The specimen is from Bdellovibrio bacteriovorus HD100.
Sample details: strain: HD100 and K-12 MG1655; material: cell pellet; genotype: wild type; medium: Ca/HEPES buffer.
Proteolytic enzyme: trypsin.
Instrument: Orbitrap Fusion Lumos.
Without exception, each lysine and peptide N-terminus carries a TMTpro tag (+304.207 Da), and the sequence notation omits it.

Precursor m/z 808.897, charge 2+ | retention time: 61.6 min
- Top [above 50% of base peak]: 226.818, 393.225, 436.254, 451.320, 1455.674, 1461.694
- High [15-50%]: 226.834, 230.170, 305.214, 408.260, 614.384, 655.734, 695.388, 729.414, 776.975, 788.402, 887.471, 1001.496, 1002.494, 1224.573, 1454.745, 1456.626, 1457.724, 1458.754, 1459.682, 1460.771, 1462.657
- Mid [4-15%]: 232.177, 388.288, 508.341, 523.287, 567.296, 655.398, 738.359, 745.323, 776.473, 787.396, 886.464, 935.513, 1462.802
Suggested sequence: MMNGIGGSGDFAR - 0.90
Explained intensity: 19%
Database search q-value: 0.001
Source protein: Acetyl-CoA hydrolase/transferase family protein (Bd1620, Q6MMK7)
Neutral mass: 1615.779 Da
Order not shown by the fragments: N3-G4, I5-D10, F11-R13
Marked peaks: {"whole tag": 305.214, "y3": 393.225, "a1": 408.260, "b1": 436.254, "b2": 567.296, "b4": 738.359, "b10": 1224.573}